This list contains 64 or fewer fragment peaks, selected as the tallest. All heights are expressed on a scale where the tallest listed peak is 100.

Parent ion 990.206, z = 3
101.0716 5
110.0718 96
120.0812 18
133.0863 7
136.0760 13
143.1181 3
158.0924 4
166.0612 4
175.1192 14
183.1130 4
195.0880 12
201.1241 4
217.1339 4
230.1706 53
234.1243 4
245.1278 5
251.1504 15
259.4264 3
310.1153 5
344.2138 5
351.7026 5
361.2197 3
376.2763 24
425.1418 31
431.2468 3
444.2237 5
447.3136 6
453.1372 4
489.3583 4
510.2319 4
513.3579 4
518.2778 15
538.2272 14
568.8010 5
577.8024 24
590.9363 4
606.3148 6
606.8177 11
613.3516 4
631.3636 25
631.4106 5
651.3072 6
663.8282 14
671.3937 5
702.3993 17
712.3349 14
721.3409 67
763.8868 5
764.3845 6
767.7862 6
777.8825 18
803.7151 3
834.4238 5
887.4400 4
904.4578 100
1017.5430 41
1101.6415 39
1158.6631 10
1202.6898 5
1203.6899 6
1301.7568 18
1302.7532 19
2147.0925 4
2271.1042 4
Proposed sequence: [TMT6plex]-NSSIASDIHGDDLIVTPFAQVLASLR - very high, 99%
Bond coverage: 16 of 25; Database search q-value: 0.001; Protein match: 3',5'-cyclic-AMP phosphodiesterase 4D (Pde4d, Q01063); Organism: Mus musculus; Neutral mass: 2967.596 Da
Ions assigned:
b7 904.4578
imm(H) 110.0718
b12++ 721.3409
cleaved tag 230.1706
b8 1017.5430
y10 1101.6415
internal HGDD 425.1418
b4 631.3636
b9++ 577.8024
y12 M+1 1302.7532
imm(F) 120.0812
b13++ 777.8825
y12 1301.7568
b5 702.3993
b3 518.2778
internal IH 251.1504
b12-H2O++ 712.3349
y1 175.1192
b11++ 663.8282
internal HG 195.0880
b10++ 606.3148
y11 M+1 1203.6899
internal HGD 310.1153
internal PFAQ 444.2237
b14++ 834.4238
y11 1202.6898
b9-H2O++ 568.8010
internal PF 245.1278
b1 344.2138
imm(Q) 101.0716
b4-H2O 613.3516
y1-NH3 158.0924
internal SI-H2O 183.1130
internal PF-CO 217.1339
internal SI 201.1241
b2 431.2468

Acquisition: The biological material was derived from Mus musculus. Sample conditions: strain: C57BL/6 background; material: tibialis anterior muscle; health: mixed: healthy and Duchenne muscular dystrophy models; multiplexed genotypes: wild type, mdx, mdx52 (3 mice each); fraction: IEF fraction 39. Enzymatic digestion was performed using trypsin. Instrument: Q Exactive (fragmentation by HCD).